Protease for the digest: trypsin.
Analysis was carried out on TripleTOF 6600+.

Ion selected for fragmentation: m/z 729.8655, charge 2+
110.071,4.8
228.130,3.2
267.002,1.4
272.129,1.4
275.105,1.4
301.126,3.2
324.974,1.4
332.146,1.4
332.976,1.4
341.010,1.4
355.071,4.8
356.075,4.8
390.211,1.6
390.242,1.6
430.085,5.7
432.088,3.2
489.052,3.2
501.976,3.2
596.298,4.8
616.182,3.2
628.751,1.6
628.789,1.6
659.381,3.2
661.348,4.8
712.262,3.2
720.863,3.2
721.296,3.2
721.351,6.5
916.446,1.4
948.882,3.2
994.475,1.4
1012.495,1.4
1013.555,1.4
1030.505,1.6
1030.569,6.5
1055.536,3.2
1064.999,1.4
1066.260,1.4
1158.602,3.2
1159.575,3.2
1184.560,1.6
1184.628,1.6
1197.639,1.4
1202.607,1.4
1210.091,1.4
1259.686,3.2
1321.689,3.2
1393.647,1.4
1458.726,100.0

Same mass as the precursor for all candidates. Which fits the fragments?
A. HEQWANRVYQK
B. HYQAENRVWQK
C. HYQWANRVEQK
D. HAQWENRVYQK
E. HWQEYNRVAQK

Best fit: C
Series b and y, matched ions: 3 for A, 5 for B, 7 for C, 3 for D and 3 for E.

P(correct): 0.99
Marked peaks:
  110.07 immonium H
  301.13 b2
  659.38 y5
  661.35 y10^2+
  720.86 p-18^2+
  721.35 p-17^2+
  1055.54 b8
  1158.60 y9
  1184.56 b9
  1321.69 y10
  1458.73 p